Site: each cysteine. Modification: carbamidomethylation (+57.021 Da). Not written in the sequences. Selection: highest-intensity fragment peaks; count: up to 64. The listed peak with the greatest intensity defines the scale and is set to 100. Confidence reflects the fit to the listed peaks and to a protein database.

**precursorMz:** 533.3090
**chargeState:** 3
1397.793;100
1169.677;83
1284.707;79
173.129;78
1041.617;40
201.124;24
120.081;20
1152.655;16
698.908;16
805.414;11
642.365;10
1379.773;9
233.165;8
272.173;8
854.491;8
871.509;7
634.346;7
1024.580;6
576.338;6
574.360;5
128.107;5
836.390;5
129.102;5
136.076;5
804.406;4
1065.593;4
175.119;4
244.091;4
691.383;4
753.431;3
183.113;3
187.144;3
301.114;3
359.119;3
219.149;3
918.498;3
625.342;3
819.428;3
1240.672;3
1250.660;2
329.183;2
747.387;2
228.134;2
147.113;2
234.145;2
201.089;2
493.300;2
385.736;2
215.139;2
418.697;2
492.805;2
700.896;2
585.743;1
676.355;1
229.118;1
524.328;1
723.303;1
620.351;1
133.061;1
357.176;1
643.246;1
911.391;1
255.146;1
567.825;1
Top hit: TVLNQGLTTQLRPR at M+1
Est. probability: 0.90
Modifications: none
Matched intensity: 50%
Bond coverage: 9 of 13
Protein's organism: Sordaria macrospora
Fragment matches: 173.129 -> a2+ | 175.119 -> y1+ | 183.113 -> b2-H2O+ | 187.144 -> LT-CO internal | 201.124 -> b2+ | 215.139 -> LT internal | 228.134 -> LN internal | 255.146 -> y2-NH3+ | 272.173 -> y2+ | 385.736 -> y6++ | 492.805 -> y8++ | 524.328 -> y4-NH3+ | 576.338 -> y10-H2O++ | 642.365 -> y11++ | 698.908 -> y12++ | 753.431 -> y6-NH3+ | 854.491 -> y7-NH3+ | 871.509 -> y7+ | 1041.617 -> y9+ | 1152.655 -> y10-NH3+ | 1169.677 -> y10+ | 1379.773 -> y12-NH3+

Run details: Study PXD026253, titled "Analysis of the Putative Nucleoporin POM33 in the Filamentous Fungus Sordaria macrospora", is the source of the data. The sample was prepared from Sordaria macrospora. The sample: material: mycelium; medium: biomalt maize medium (BMM), liquid; time: 3 days growth; extract: anti-TagRFP-T pulldown, in-gel tryptic digest. Digestion enzyme: trypsin. Mass spectrometer used: Q Exactive HF. Charge deconvolution was applied to those fragments whose charge was readable.